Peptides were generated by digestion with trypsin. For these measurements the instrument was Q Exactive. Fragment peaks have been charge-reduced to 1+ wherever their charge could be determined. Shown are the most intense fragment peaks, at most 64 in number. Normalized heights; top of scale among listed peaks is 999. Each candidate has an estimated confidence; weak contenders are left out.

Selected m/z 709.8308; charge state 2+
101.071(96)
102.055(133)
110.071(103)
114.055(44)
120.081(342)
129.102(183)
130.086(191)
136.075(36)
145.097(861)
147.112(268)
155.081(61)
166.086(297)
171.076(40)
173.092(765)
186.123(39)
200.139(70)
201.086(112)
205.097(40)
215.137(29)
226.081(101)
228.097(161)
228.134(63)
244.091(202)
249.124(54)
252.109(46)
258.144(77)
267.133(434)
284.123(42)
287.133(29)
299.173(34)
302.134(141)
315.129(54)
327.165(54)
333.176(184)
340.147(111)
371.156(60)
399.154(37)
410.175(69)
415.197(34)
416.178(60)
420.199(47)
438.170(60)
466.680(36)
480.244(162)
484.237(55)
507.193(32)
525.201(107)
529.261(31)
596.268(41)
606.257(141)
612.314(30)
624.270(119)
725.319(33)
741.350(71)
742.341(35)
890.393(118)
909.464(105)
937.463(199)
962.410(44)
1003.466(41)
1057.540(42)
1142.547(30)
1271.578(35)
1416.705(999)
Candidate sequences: {"TAENLGENHSVTF": "firm, 99%"}
Modifications: none
Monoisotopic mass: 1417.6474 Da
Mass error: -0.2 ppm
Intensity explained: 50%
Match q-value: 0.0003
Peak labels: {"a2": 145.097, "b2": 173.092, "y2": 267.133, "immonium F": 120.081, "y1": 166.086, "internal EN": 244.091, "b3": 302.134, "immonium E": 102.055, "y8": 890.393, "internal AE": 201.086, "immonium H": 110.071, "internal EN-H2O": 226.081, "internal NL-CO": 200.139, "internal NL": 228.134, "b2-H2O": 155.081, "b4": 416.178, "internal GENH": 438.170, "y2-H2O": 249.124, "internal AEN": 315.129, "internal NH": 252.109, "b3-H2O": 284.123, "b4-NH3": 399.154, "b5": 529.261}